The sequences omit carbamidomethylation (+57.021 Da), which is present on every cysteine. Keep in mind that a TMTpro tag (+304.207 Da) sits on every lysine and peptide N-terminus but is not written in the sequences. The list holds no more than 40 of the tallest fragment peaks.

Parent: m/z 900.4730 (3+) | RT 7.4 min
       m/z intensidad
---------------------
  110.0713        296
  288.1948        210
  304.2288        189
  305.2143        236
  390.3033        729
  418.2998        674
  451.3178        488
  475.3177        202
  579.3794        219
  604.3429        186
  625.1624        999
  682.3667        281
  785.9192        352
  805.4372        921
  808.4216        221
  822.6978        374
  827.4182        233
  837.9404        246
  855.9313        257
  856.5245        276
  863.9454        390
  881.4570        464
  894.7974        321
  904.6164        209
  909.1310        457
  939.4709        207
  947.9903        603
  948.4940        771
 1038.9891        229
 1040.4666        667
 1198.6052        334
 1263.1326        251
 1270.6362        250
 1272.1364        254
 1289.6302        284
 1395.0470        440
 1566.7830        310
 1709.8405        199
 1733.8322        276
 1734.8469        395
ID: LGQSDPAPLQHQMDIYQK plus a sodium ion in place of a proton (+21.982 Da), site not determined
Confidence: tentative
Peaks accounted for: {"y1": 451.3178, "y2": 579.3794, "y11^2": 863.9454, "y13^2": 947.9903, "b1": 418.2998, "b2": 475.3177, "b5": 805.4372, "y11-17": 1709.8405, "y13-17^2": 939.4709, "a1": 390.3033, "precursor-17^3": 894.7974, "imm H": 110.0713, "intact tag": 305.2143, "y13^2+i": 948.4940}

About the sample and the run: The sample derives from Homo sapiens. Sample conditions: run type: fraction series; material: spinal cord tissue; extract: high-pH reversed-phase peptide fraction; fraction: 86. Enzyme: trypsin. Spectra from Orbitrap Astral, fragmentation method HCD.